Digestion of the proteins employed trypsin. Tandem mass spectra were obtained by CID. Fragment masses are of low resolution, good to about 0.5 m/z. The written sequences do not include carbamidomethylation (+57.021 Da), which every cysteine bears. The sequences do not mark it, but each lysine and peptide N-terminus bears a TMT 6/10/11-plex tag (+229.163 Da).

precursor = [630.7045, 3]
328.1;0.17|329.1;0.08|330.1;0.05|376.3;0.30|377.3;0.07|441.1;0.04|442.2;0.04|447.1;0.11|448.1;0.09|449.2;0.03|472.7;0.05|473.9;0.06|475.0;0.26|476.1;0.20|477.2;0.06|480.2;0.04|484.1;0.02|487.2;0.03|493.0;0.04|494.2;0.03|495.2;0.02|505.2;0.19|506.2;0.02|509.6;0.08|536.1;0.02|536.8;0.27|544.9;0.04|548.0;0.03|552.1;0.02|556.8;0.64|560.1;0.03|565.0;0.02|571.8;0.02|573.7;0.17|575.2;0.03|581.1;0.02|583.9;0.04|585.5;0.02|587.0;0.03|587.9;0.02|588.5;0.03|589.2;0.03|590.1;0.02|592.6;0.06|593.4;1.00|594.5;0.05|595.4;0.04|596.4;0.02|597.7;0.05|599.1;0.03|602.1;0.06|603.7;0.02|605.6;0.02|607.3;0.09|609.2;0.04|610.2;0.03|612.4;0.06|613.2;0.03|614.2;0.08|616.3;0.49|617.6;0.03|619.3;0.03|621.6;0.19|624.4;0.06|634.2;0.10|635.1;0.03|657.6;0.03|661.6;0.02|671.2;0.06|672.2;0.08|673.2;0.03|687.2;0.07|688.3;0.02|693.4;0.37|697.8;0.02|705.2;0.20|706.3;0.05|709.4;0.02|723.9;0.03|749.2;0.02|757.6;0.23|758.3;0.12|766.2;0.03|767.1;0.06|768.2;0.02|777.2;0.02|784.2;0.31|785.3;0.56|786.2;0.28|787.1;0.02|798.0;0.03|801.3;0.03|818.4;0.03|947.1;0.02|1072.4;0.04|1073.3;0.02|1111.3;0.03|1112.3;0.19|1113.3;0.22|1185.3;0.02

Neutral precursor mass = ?
Neutral mass: 1889.092 Da; formula: (m/z − 1.00728) × 3.

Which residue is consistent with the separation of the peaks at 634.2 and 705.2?
Taking the difference yields 71.0, in agreement with alanine (A), residue mass 71.0.

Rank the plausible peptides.
FPVDLTGLIAEEK (confidence 0.99)

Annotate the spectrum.
376.3 y1 | 505.2 y2 | 506.2 y2 13C | 593.4 b9^2 | 616.3 y3-H2O | 634.2 y3 | 635.1 y3 13C | 693.4 b11^2 | 705.2 y4 | 706.3 y4 13C | 758.3 b12^2 | 818.4 y5

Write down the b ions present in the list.
b9, b11 and b12.

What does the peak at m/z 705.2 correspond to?
The signal at m/z 705.2 corresponds to y4, namely the last 4 residues (AEEK), charge 1+.